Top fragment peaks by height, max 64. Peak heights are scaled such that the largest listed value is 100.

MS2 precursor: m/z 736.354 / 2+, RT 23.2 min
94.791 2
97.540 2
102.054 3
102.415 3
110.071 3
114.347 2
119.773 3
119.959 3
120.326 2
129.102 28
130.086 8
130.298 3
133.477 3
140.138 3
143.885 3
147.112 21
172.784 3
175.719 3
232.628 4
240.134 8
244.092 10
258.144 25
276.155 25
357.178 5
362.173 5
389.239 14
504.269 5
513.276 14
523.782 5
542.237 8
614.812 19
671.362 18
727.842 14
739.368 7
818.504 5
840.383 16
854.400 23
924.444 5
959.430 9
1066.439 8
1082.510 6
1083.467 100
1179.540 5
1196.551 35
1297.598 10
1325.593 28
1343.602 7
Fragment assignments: 102.054 immonium E; 129.102 y1-H2O; 130.086 y1-NH3; 147.112 y1; 244.092 b2; 258.144 y2-H2O; 276.155 y2; 357.178 b3; 389.239 y3; 504.269 y4; 513.276 b4; 542.237 b9++; 614.812 y10++; 727.842 precursor-NH3++; 739.368 b6; 854.400 b7; 959.430 y8; 1066.439 b9-NH3; 1083.467 b9; 1196.551 b10; 1297.598 a11; 1325.593 b11
Peptide: NEIRPEDNDIEK - firm, 99%
PTMs: none | Calculated mass: 1470.6951 Da | Intensity explained: 78% | Backbone bonds with an ion: 9 of 11 | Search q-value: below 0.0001 | Observed mass: 1470.693 Da | Stretches of unproven order: N1-E2, P5-E6

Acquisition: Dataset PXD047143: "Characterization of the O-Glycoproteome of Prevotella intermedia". Sample organism: Prevotella intermedia ATCC 25611 = DSM 20706. Recorded for this sample: strain: ATCC 25611. Protein cleavage by trypsin. MS/MS acquired on Orbitrap Fusion Lumos.